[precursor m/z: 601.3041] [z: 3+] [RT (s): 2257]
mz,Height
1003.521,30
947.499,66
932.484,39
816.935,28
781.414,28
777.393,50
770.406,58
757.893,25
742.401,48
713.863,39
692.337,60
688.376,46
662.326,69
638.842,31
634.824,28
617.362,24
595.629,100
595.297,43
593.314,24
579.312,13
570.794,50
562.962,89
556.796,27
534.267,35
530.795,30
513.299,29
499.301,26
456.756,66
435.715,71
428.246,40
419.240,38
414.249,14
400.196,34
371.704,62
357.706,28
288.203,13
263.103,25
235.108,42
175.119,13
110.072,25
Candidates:
#1 DFLTRIGEAHQDFPR, confident
Precursor mass error: -0.1 ppm
Intensity explained: 55%
Bond coverage: 9 of 14
Neutral mass: 1800.890 Da
Annotation: 175.119 (y(1)) | 419.240 (y(3)) | 534.267 (y(4)) | 662.326 (y(5)) | 400.196 (y(6)++) | 435.715 (y(7)++) | 713.863 (y(12)++) | 770.406 (y(13)++) | 562.962 (y(14)+++) | 263.103 (b(2)) | 932.484 (b(8)) | 1003.521 (b(9)) | 570.794 (b(10)++) | 634.824 (b(11)++) | 692.337 (b(12)++) | 235.108 (a(2)) | 595.297 (p-H2O+++) | 595.629 (p-NH3+++) | 110.072 (immonium H)
Likely interfering peptide: YRALTHLGIC[+57.0215]SLEIR (3+, m/z 601.33): 288.203 (y(2)) | 617.362 (y(5)) | 742.401 (b(6)) | 777.393 (y(6)) | 947.499 (y(8))

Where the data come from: Conditions of this sample: run type: standard. Note that fragmentation was by HCD. No biological sample was used; the peptides were synthesised.